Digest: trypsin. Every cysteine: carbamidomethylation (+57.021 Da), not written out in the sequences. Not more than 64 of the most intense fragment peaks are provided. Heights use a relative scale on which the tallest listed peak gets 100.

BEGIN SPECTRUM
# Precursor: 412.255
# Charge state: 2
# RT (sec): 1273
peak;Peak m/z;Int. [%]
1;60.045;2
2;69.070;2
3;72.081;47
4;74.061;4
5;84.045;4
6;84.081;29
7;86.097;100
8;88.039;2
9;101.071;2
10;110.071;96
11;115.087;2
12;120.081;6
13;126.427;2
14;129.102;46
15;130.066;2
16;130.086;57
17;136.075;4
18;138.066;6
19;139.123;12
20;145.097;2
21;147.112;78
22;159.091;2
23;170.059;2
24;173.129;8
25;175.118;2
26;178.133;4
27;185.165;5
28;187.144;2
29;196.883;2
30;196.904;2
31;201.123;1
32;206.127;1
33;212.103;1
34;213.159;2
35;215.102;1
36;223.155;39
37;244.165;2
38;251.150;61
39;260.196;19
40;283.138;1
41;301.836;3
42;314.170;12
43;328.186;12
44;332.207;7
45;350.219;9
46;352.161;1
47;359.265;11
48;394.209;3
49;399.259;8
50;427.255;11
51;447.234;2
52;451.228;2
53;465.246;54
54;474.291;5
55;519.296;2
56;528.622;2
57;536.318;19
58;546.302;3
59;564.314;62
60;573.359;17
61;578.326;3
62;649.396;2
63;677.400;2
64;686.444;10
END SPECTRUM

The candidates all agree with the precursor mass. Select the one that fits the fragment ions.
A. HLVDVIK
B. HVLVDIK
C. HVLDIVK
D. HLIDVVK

A, that is, HLVDVIK. b and y ions matched in the spectrum: 11 for A, 7 for B, 8 for C and 6 for D.

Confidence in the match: near certain, 99%
Fragment ions: y1 147.112, y2 260.196, y3 359.265, y4 474.291, y5 573.359, y6 686.444, b2 251.150, b3 350.219, b4 465.246, b5 564.314, b6 677.400, y1-H2O 129.102, y1-NH3 130.086, b3-H2O 332.207, b4-H2O 447.234, b5-H2O 546.302, a2 223.155, a5 536.318, internal-LV-CO 185.165, internal-LV 213.159, internal-VD 215.102, internal-VDV 314.170, internal-LVD 328.186, internal-LVDV 427.255, Imm-V 72.081, Imm-K-NH3 84.081, Imm-L/I 86.097, Imm-D 88.039, Imm-H 110.071